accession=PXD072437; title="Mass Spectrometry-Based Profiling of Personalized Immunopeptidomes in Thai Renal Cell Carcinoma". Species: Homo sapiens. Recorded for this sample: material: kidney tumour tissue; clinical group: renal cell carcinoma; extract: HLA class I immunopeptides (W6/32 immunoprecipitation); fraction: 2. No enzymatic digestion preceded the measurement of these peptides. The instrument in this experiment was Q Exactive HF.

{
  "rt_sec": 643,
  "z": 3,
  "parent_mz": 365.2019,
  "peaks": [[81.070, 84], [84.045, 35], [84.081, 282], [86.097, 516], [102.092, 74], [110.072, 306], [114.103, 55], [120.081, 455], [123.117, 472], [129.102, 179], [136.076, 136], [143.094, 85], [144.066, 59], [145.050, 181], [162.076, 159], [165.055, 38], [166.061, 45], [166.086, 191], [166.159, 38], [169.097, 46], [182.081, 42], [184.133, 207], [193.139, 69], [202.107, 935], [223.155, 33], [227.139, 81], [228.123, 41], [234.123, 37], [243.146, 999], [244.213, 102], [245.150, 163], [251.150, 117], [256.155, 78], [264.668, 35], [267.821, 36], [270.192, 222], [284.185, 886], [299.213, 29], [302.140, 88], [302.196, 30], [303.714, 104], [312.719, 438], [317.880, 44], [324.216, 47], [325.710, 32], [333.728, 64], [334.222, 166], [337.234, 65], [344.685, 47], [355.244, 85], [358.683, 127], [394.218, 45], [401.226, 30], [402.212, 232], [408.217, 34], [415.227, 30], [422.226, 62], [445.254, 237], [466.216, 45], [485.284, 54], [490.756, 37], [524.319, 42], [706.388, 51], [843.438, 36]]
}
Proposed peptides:
1. LHHDGRIVF - 99%
Elemental formula: C50H76N16O12
Calculated mass: 1092.5829 Da
Precursor error: +0.9 ppm
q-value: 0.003
Measured neutral mass: 1092.584 Da
Residues the ladder does not order: D4-R6
Interpreted peaks:
  86.097 Imm-L/I
  110.072 Imm-H
  120.081 Imm-F
  166.086 y_1
  223.155 a_2
  251.150 b_2
  358.683 b_6^2
  415.227 b_7^2
  422.226 y_7^2
  490.756 y_8^2
  706.388 y_6